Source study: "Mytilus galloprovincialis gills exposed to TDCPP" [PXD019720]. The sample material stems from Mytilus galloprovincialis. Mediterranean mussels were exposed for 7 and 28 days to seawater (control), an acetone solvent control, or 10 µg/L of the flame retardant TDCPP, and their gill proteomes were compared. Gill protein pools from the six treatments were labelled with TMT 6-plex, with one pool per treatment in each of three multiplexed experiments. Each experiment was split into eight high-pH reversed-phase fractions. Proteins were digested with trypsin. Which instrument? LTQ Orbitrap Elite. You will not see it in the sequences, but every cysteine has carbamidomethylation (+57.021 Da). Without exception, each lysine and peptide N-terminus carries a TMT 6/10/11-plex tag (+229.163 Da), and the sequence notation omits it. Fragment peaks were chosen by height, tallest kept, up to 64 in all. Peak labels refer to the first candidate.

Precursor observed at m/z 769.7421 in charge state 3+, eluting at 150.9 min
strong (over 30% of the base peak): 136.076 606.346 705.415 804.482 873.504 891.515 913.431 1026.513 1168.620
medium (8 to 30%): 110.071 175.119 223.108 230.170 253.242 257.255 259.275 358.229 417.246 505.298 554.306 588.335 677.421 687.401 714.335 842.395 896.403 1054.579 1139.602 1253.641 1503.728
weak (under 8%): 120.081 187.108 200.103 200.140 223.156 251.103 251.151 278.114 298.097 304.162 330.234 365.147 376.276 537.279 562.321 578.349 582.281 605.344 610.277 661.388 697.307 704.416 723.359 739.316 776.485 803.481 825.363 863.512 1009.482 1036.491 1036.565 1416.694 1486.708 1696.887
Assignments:
110.071 → immonium H
120.081 → immonium F
136.076 → immonium Y
175.119 → y1
187.108 → internal VS
200.103 → internal AQ
223.108 → internal SY-CO
223.156 → internal HL-CO
230.170 → whole tag
251.103 → internal SY
251.151 → internal HL
278.114 → internal YN
298.097 → internal CH
304.162 → y2
330.234 → a1
358.229 → b1
365.147 → internal SYN
417.246 → y3
505.298 → b2
537.279 → y4-NH3
554.306 → y4
578.349 → a3
588.335 → b3-H2O
606.346 → b3
677.421 → a4
687.401 → b4-H2O
697.307 → y5-NH3
705.415 → b4
714.335 → y5
776.485 → a5
804.482 → b5
825.363 → y6-NH3
842.395 → y6
873.504 → b6-H2O
891.515 → b6
896.403 → y7-NH3
913.431 → y7
1009.482 → y8-NH3
1026.513 → y8
1036.565 → b7-H2O
1054.579 → b7
1139.602 → y9
1168.620 → b8
1253.641 → y10
1486.708 → y12-NH3
1503.728 → y12
Possible peptides:
1) QFTVVSYNILAQCHLER	0.99
Modifications: only the fixed ones
Monoisotopic mass: 2306.2044 Da
Mass error: +0.0 ppm
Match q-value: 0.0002
Protein match: Endonuclease/exonuclease/phosphatase domain-containing protein (MGAL_10B017030, A0A8B6C964)
Protein positions: 667-683
Protein's organism: Mytilus galloprovincialis
Measured neutral mass: 2306.204 Da
Order taken from the database: none